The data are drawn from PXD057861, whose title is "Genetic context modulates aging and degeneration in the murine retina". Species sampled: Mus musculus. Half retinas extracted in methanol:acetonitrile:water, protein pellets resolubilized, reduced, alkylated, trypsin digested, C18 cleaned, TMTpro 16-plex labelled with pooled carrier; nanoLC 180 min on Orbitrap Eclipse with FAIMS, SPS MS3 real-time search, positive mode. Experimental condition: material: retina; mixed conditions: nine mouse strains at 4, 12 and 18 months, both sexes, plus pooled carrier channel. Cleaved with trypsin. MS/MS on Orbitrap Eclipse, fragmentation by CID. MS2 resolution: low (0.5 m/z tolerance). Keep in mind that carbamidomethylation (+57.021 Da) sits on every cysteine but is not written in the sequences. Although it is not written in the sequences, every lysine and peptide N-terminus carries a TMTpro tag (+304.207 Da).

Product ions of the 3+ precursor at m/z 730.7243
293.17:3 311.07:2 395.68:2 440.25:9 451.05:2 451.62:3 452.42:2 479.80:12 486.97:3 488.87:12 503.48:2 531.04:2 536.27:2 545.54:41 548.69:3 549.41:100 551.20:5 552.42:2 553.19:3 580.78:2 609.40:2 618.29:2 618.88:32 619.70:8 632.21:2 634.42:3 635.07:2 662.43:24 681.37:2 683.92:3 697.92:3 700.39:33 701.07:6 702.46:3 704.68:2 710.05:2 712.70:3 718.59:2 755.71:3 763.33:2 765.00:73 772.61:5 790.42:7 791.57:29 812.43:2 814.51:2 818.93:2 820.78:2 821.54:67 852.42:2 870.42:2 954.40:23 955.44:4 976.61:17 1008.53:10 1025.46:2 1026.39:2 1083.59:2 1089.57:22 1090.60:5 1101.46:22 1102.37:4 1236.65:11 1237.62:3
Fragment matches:
y4 549.41
y5 662.43
y7 954.40
y8 1101.46
y8(2+) 551.20
b5 790.42
b6 976.61
b6(2+) 488.87
b7 1089.57
b7(2+) 545.54
b8 1236.65
b8(2+) 618.88
b9(2+) 700.39
b10(2+) 765.00
b11(2+) 821.54
b14(2+) 1008.53
y7 13C 955.44
b7 13C 1090.60
y8 13C 1102.37
b8 13C 1237.62
Proposed sequence: VVEGTWIFYELPNYR, probability 99%
Mods: only the fixed ones | Molecular formula: C99[13C]7H153N21[15N]2O27 | Calculated monoisotopic mass: 2189.1482 Da | Precursor mass error: +1.3 ppm | Intensity explained: 77% | Cleavages seen: 8 of 14 | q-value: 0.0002 | Organism: Mus musculus